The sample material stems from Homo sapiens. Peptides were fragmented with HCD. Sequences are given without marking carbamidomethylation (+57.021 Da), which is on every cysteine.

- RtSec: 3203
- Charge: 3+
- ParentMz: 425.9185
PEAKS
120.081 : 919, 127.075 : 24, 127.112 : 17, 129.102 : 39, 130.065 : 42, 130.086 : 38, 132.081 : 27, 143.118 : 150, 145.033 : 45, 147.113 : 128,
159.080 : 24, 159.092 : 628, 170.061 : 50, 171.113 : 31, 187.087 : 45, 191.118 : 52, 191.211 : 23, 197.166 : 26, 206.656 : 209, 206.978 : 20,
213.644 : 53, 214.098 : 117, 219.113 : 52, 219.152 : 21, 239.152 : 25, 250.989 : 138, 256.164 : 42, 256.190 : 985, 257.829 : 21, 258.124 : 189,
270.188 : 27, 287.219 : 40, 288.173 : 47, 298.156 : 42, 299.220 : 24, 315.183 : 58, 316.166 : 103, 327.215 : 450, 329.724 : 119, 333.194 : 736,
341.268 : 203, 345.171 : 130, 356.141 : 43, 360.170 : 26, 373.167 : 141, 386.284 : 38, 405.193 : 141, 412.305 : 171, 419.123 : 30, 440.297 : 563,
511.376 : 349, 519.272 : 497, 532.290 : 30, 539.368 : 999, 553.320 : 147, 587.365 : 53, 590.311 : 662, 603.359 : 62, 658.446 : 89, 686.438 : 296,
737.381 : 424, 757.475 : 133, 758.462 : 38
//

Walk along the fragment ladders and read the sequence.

The precursor m/z of 425.9185 at charge 3+ translates to a neutral mass of 1274.734 Da.

y ladder as read from the C-terminus, with water plus a proton (19.018) as the base:
y1 147.113: +128.095 = K
y2 333.194: +186.081 = W
y3 519.272: +186.078 = W
y4 590.311: +71.039 = A
y5 737.381: +147.070 = F
What remains between the final y ion and the whole peptide (MH+)? 538.36 = a gap, left open

Reading from the N-terminal end, the b series starts at a proton (1.007):
b2 171.113: +170.106 = maybe A + V, or G + L/I; order not shown
b3 327.215: +156.102 = R
b4 440.297: +113.082 = L/I
b5 539.368: +99.071 = V
b6 686.438: +147.070 = F
b7 757.475: +71.037 = A
Last b ion to MH+ minus water: 500.26 = a gap, left open

Putting the steps together: <170.106>RLVFAWWK. This is not a full sequence. I and L are not distinguished.

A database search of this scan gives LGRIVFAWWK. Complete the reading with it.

LG accounts for the 170.106 gap (calc. 170.106).
Peptide mass: 1274.729 Da (calculated).

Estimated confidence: confident
Annotated peaks:
120.081 imm(F)
129.102 y1-H2O
130.086 y1-NH3
143.118 a2
147.113 y1
159.092 imm(W)
171.113 b2
191.118 FA-CO internal
219.113 FA internal
258.124 AW internal
270.188 b5++
299.220 a3
315.183 y2-H2O
316.166 y2-NH3
327.215 b3
333.194 y2
345.171 WW-CO internal
373.167 WW internal
405.193 FAW internal
412.305 a4
440.297 b4
511.376 a5
519.272 y3
539.368 b5
553.320 y8++
590.311 y4
658.446 a6
686.438 b6
737.381 y5
757.475 b7